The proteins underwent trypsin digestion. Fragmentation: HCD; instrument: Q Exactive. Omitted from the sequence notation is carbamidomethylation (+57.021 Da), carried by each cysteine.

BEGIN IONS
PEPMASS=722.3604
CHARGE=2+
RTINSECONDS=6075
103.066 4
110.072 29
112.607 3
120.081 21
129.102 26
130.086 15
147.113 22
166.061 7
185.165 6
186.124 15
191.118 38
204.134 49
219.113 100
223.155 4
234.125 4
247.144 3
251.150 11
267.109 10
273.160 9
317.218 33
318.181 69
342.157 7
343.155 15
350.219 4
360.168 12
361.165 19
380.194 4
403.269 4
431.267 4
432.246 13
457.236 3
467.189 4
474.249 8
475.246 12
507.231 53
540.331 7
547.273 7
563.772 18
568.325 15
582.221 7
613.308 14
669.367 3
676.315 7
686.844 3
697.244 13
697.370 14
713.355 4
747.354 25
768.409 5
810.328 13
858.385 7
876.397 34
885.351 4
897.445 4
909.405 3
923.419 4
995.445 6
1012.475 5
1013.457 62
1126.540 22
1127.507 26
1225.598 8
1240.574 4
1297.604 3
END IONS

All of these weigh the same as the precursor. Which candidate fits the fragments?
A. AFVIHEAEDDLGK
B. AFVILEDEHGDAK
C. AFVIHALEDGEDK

Candidate A, AFVIHEAEDDLGK.

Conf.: 99%
Peak annotations: 219.11: b2, 318.18: b3, 1013.46: y9, 507.23: y9++, 204.13: y2, 191.12: a2, 876.40: y8, 317.22: y3, 110.07: H immonium, 129.10: y1-H2O, 1127.51: b10, 747.35: y7, 1126.54: y10, 147.11: y1, 120.08: F immonium, 563.77: y10++, 186.12: y2-H2O, 130.09: y1-NH3, 568.33: b5, 697.37: b6, 613.31: y11++, 432.25: y4, 251.15: internal-IH, 267.11: internal-HE, 1225.60: y11, 547.27: y5, 858.39: y8-H2O, 540.33: a5, 676.32: y6, 995.45: y9-H2O, 768.41: b7, 1012.48: b9, 897.45: b8, 350.22: internal-VIH, 403.27: a4, 380.19: internal-IHE, 223.16: internal-IH-CO, 713.36: precursor-H2O++, 467.19: internal-HEAE, 431.27: b4, 1297.60: b12, 247.14: internal-FV, 686.84: y12++